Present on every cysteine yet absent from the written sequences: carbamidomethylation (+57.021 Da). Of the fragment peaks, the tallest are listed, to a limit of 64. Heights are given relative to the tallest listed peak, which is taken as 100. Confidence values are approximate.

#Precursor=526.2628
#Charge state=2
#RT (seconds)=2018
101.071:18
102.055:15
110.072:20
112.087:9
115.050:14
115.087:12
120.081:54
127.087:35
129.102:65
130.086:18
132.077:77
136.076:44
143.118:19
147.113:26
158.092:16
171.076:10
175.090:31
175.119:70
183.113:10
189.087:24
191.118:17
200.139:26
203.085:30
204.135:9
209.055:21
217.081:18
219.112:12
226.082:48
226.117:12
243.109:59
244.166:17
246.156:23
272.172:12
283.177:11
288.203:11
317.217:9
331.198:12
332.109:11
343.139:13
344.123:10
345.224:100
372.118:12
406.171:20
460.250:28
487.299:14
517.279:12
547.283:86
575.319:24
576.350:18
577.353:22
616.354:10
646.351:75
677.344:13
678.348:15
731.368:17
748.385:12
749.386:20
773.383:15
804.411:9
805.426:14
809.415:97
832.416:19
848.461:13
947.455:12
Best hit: NQYVSN(+0.98)GLR (prob. 99%)
Modified residues: deamidation on N6; Calculated mass: 1050.5094 Da; Share of listed intensity explained: 41%; Bond coverage: 7 of 8; From protein: Spondin-2 (SPON2, Q9BUD6); Position in protein: 87-95; Residues whose order the peaks leave open: N1-Q2
Fragment ions: 101.071 (Imm-Q); 112.087 (Imm-R-17); 136.076 (Imm-Y); 158.092 (y1-17); 175.119 (y1); 226.082 (b2-17); 243.109 (b2); 288.203 (y2); 345.224 (y3); 406.171 (b3); 460.250 (y4); 547.283 (y5); 646.351 (y6); 809.415 (y7)

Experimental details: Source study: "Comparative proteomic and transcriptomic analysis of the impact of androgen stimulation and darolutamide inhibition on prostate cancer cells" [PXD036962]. Sample: Homo sapiens. Recorded for this sample: strain: VCaP; material: prostate cancer cell line. Proteins were proteolysed with trypsin. Instrument = Q Exactive Plus; fragmentation = HCD.